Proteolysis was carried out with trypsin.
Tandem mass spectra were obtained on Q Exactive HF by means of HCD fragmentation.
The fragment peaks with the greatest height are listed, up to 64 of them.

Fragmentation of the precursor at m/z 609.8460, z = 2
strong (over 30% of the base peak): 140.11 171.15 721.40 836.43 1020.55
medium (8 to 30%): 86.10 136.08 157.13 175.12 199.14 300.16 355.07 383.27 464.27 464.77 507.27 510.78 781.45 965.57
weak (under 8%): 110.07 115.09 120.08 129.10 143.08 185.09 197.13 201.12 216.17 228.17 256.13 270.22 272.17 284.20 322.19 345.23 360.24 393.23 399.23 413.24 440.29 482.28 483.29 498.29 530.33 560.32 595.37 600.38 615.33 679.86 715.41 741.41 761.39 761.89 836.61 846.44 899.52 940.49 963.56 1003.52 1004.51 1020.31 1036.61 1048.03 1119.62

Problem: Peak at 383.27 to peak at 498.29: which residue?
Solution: Peak-to-peak difference 115.02; matches aspartate (D), residue mass 115.03.

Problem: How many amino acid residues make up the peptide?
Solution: Its length is 10 residues.

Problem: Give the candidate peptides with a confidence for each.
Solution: VVK(+56.03)DITNAFR (prob. 0.90)

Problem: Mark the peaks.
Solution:
mz,ion
175.12,y1
322.19,y2
393.23,y3
507.27,y4
721.40,y6
836.43,y7
1020.55,y8
510.78,y8^2
1119.62,y9
560.32,y9^2
199.14,b2
383.27,b3
498.29,b4
1003.52,y8-NH3
171.15,a2
284.20,int. VK(+56.03)
300.16,int. K(+56.03)D
399.23,int. VK(+56.03)D
413.24,int. K(+56.03)DI
86.10,Imm-L/I
120.08,Imm-F
1004.51,y8-NH3+i

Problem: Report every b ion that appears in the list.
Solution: b2, b3 and b4.

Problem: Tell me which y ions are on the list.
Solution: y1, y2, y3, y4, y6, y7, y8 and y9.

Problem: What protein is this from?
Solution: Protein prenyltransferase alpha subunit repeat-containing protein 1 (PTAR1, Q7Z6K3), residues 15 to 24.